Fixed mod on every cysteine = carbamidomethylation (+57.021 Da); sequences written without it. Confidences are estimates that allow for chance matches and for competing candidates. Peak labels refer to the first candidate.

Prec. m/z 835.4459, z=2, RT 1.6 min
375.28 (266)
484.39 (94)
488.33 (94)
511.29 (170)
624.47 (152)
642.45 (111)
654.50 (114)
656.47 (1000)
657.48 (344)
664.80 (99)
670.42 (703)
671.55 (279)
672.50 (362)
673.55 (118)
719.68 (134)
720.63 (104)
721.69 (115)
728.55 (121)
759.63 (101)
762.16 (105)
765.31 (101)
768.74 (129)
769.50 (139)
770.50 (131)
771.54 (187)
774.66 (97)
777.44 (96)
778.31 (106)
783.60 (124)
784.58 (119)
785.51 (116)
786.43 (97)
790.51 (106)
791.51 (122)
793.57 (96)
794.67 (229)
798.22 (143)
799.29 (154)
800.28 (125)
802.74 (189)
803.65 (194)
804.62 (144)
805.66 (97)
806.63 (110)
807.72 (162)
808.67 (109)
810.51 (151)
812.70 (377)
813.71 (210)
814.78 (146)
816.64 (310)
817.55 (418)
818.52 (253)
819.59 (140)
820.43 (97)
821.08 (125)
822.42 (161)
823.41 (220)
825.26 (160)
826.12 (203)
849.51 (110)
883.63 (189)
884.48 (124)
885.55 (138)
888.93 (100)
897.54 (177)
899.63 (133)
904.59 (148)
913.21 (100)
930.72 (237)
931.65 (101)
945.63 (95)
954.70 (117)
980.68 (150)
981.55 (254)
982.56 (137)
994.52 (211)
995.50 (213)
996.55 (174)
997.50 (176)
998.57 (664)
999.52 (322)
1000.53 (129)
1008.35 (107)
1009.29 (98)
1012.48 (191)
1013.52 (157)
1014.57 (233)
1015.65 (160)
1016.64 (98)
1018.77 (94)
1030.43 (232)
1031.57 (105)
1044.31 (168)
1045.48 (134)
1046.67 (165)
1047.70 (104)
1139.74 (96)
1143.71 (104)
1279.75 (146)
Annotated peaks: 375.28 = y3 +LSR | 488.33 = y4 +I | 656.47 = y6 +PA | 769.50 = y7 +I | 883.63 = y8 +N | 1046.67 = y9 +M[Dioxidation] | 511.29 = b5 | 624.47 = b6 +L | 1014.57 = b9 +M[Dioxidation]NI | 997.50 = b9-NH3 | 657.48 = y6 13C | 1015.65 = b9 13C | 1047.70 = y9 13C
Top hit: DPLNALM[Dioxidation]NIPAILSR
Reliability: 90%
Modified residues: dioxidation on M7; Intensity explained: 18%; Bond coverage: 7 of 14; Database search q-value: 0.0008; Neutral mass: 1668.877 Da; Residues the ladder does not order: D1-A5, P10-A11, L13-R15

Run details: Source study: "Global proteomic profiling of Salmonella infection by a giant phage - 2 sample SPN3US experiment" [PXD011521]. Enzyme used for proteolysis: trypsin. Instrument = LTQ Orbitrap Velos. Expect fragment mass errors of up to 0.5 m/z.